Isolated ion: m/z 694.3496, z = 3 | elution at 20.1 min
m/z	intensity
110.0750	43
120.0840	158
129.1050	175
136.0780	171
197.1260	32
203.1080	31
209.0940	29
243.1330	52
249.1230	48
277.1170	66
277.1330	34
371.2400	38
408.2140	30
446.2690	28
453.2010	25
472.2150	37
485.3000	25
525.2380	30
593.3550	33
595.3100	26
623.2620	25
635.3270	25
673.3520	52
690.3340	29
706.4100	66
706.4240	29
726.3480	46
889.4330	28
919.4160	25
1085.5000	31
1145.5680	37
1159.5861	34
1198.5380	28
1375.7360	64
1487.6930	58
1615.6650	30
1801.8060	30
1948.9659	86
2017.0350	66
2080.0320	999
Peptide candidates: {"EGERAM(+15.99)TKDNNLLGKFEL": "low, 60%"}
Identified fragments: y2-H2O (243.1330), y3 (408.2140), b4 (472.2150), b5-H2O (525.2380), b11-NH3 2+ (623.2620), y6 (706.4100), b8 (919.4160), y10-NH3 (1145.5680), b11-CH4SO (1198.5380)

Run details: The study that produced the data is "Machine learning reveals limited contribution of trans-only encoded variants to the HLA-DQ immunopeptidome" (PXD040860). Sample: Homo sapiens. Experimental condition: run type: fraction series; strain: IHW09090; material: HLA-homozygous B lymphoblastoid cells; medium: RPMI with 15% fetal bovine serum and sodium pyruvate; extract: HLA-DQ-bound peptides (SPVL3 antibody affinity eluate); fraction: RP-HPLC fraction 23. Protease: none. Spectra were acquired on TripleTOF 5600.